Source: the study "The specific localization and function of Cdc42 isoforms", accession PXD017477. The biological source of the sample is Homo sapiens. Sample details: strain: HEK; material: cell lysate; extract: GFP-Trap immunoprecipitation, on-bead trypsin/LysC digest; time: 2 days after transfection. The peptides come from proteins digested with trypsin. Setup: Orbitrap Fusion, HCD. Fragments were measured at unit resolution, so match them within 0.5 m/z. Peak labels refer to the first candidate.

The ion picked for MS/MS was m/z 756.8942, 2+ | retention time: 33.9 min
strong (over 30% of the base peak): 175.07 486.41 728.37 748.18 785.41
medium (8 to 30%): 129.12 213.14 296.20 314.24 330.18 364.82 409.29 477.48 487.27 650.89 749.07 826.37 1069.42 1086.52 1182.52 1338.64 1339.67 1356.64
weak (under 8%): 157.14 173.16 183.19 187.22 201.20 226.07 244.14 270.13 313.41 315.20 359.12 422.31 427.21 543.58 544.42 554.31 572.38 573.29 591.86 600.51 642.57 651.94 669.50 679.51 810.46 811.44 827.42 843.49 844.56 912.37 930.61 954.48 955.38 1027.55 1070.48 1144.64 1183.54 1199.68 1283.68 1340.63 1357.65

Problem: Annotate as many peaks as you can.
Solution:
y1-H2O	157.14
y1	175.07
b2	213.14
b3-H2O	296.20
b3	314.24
b4-H2O	409.29
y6^2	422.31
b4	427.21
y7-H2O^2	477.48
y7^2	486.41
y9^2	600.51
y10^2	650.89
y5	728.37
precursor-H2O^2	748.18
b7	785.41
y6-NH3	826.37
y6-NH3 13C	827.42
y6	843.49
y6 13C	844.56
y7-NH3	954.48
y8-NH3	1069.42
y8-NH3 13C	1070.48
y8	1086.52
b10	1182.52
b10 13C	1183.54
y9	1199.68
y10-NH3	1283.68
b11	1338.64
b11 13C	1339.67

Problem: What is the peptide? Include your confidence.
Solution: {"[Acetyl]-AVTLDKDAYYRR": 0.99}

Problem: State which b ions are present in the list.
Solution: b2, b3, b4, b7, b10 and b11.